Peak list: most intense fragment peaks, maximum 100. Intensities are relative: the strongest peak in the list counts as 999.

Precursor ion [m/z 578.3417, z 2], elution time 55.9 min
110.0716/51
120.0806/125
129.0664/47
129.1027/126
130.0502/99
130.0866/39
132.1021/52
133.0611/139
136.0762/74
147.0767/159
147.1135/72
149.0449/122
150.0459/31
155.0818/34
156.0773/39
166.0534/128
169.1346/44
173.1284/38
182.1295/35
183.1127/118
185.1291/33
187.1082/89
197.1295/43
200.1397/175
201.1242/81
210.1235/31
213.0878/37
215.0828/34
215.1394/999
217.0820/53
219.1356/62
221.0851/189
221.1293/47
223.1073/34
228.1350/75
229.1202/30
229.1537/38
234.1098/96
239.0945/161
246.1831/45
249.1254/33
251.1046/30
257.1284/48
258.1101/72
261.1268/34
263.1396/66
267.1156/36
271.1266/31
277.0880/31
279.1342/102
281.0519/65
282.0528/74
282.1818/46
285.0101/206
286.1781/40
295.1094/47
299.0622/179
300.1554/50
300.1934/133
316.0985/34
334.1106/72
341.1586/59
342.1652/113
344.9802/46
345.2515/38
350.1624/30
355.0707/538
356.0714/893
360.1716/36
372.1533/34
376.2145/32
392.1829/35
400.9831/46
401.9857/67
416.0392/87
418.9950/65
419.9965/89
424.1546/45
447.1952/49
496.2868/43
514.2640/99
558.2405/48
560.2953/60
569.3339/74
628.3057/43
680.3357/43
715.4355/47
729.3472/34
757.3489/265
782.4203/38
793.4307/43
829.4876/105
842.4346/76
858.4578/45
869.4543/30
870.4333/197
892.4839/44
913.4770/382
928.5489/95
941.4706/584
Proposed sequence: QVVNADAIVVK
Match confidence: fair
Could also be: none close
Neutral mass: 1154.669 Da
Matched peaks: 200.14 a2, 129.10 y1-18, 829.49 y8, 928.55 y9, 228.14 b2, 569.33 parent-18^2, 147.11 y1, 715.44 y7, 246.18 y2, 892.48 b9-18, 680.34 b7-18, 793.43 b8-18, 130.09 y1-17, 229.15 y2-17, 345.25 y3, 210.12 b2-18

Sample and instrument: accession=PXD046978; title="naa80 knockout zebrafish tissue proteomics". This one is from Danio rerio. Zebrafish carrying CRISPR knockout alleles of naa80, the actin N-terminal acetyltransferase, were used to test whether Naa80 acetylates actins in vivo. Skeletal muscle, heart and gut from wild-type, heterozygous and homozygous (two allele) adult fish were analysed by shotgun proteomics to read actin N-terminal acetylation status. Recorded for this sample: material: gut; genotype: wild type. Digested with trypsin. How were the spectra acquired? On Orbitrap Exploris 480, using HCD.